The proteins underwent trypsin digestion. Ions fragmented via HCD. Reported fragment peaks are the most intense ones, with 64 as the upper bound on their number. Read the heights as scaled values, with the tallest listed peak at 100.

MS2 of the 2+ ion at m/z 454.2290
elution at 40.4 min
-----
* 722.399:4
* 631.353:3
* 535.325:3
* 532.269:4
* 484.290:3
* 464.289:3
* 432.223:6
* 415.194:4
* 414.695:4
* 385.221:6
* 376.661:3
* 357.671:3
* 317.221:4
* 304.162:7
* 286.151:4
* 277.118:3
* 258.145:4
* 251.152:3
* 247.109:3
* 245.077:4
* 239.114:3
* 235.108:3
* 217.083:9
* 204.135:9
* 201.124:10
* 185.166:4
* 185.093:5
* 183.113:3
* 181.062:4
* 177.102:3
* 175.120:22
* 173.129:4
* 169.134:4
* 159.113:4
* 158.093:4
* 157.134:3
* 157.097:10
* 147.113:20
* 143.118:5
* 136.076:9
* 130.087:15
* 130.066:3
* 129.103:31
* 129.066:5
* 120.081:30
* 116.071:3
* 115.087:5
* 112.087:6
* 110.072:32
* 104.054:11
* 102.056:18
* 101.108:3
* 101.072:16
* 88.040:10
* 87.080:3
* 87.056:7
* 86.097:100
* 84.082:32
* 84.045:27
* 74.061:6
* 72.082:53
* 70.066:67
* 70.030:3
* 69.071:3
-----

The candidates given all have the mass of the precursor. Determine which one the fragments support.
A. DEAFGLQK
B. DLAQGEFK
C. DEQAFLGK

DEQAFLGK, listed as C.

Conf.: near certain, 99%
Assignments:
147.113 → y1
204.135 → y2
317.221 → y3
464.289 → y4
535.325 → y5
245.077 → b2
129.103 → y1-18
130.087 → y1-17
88.040 → a1
217.083 → a2
84.045 → E-18 immonium
84.082 → K-17 immonium
86.097 → L/I immonium
101.072 → Q immonium
101.108 → K immonium
102.056 → E immonium
120.081 → F immonium